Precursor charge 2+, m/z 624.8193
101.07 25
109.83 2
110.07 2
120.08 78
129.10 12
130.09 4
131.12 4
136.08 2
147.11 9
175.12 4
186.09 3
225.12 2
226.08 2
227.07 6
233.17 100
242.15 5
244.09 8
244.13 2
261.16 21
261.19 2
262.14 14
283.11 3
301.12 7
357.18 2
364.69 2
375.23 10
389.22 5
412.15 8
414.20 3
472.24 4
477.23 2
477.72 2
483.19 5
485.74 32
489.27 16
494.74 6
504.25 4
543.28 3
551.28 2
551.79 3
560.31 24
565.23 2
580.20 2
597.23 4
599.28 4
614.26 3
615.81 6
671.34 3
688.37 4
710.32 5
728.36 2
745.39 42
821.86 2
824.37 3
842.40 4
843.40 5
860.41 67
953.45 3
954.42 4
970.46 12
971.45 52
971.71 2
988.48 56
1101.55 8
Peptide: FLQDGQANLDK, 99%
Explained intensity: 89%
Bonds covered: 10 of 10
From protein: Uncharacterized protein (C3Y92_04955, A0A4P6HJI4)
Position in protein: 34-44
Residues the ladder does not order: none
Annotation: a2 233.17 | immonium F 120.08 | y8 860.41 | y9 988.48 | y9-NH3 971.45 | y7 745.39 | y9-H2O(2+) 485.74 | immonium Q 101.07 | y5 560.31 | b2 261.16 | y4 489.27 | y2 262.14 | b9-NH3 970.46 | y1-H2O 129.10 | y3 375.23 | y1 147.11 | y10 1101.55 | internal QD 244.09 | internal QDG 301.12 | parent-H2O(2+) 615.81 | y9(2+) 494.74 | internal LQ 242.15 | y8-NH3 843.40 | b3 389.22 | b4 504.25 | y1-NH3 130.09 | y4-NH3 472.24 | y8-H2O 842.40 | y6 688.37 | internal GQ 186.09 | y5-NH3 543.28 | internal LQDG 414.20 | y6-NH3 671.34 | y10(2+)+i 551.79 | y7-NH3 728.36 | y10(2+) 551.28 | y7-NH3(2+) 364.69 | y2-H2O 244.13 | internal LQD 357.18

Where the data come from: Conditions of this sample: material: cells; genotype: wild type; treatment: electron donor: ethanol; dose: 20 mM; medium: sulfate basal medium with cobalt and vitamin B12; time: mid-exponential phase. The protein sample was treated with trypsin for digestion. Acquired on Orbitrap Exploris 480 with HCD.